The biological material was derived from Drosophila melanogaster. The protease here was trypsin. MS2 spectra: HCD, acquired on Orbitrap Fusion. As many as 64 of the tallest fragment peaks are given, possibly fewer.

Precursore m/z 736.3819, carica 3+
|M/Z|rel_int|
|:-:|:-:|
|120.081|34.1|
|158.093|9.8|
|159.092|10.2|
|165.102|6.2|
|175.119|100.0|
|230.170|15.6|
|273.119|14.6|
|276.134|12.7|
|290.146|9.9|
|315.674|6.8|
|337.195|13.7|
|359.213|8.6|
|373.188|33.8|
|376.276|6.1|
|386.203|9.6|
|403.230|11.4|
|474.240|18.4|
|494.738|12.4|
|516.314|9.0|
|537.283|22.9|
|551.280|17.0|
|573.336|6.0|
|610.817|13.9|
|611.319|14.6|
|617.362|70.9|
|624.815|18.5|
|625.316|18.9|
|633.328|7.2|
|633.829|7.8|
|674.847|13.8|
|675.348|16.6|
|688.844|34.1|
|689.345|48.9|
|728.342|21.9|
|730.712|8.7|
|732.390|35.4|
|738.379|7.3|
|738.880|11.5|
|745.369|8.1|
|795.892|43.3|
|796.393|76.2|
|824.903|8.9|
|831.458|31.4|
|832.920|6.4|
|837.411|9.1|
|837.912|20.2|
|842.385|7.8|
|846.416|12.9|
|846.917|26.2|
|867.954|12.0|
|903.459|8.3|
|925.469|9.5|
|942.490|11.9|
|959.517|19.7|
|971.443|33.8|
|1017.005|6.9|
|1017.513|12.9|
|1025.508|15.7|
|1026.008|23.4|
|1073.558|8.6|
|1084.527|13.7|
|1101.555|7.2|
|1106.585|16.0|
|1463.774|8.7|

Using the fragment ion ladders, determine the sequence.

Given a precursor m/z of 736.3819 and a charge of 3+, the neutral mass equals 2206.124 Da.

y ladder as read from the C-terminus, with water plus a proton (19.018) as the base:
y1 175.119: +156.101 = R
y2 290.146: +115.027 = D
y3 403.230: +113.084 = L/I
y4 516.314: +113.084 = L/I
y5 617.362: +101.048 = T
y6 732.390: +115.028 = D
y7 831.458: +99.068 = V
y8 959.517: +128.059 = Q
y9 1106.585: +147.068 = F
Taking the last y ion from MH+ leaves 1100.55 = unidentified residues

b ions, from the N-terminus, starting at a proton (1.007):
b1 359.213: +358.206 = E with the terminal +229.16
b2 474.240: +115.027 = D
b4 745.369: +271.129 = a mass that would fit D + R
b 1101.555: +356.186 = unidentified residues

These steps get as far as [TMT6plex]-ED(271.129 Da)(356.186 Da)FQVDTLLDR, leaving the gaps open. L is written for L/I.

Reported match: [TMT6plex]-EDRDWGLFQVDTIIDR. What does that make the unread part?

271.129: RD, 271.128 by calculation
356.186: WGL, 356.185 by calculation
Total: 2206.122 Da calculated, 2206.124 Da from the precursor.

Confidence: 0.99
Annotated peaks: Imm-F = 120.081, y1-NH3 = 158.093, Imm-W = 159.092, y1 = 175.119, tag ion = 230.170, y2-NH3 = 273.119, internal FQ = 276.134, y2 = 290.146, b3^2+ = 315.674, b1 = 359.213, b4^2+ = 373.188, y3-NH3 = 386.203, y3 = 403.230, b2 = 474.240, b6^2+ = 494.738, y4 = 516.314, b7^2+ = 551.280, y5 = 617.362, b8^2+ = 624.815, b8^2+ iso1 = 625.316, b9^2+ = 688.844, b9^2+ iso1 = 689.345, b4-NH3 = 728.342, precursor-NH3^3+ = 730.712, y6 = 732.390, b10^2+ = 738.379, b10^2+ iso1 = 738.880, b4 = 745.369, b11^2+ = 795.892, b11^2+ iso1 = 796.393, y7 = 831.458, b12-H2O^2+ = 837.411, b12^2+ = 846.416, b12^2+ iso1 = 846.917, y8-NH3 = 942.490, y8 = 959.517, b6-NH3 = 971.443, b15^2+ = 1017.005, b15^2+ iso1 = 1017.513, a7 = 1073.558, b7-NH3 = 1084.527, b7 = 1101.555, y9 = 1106.585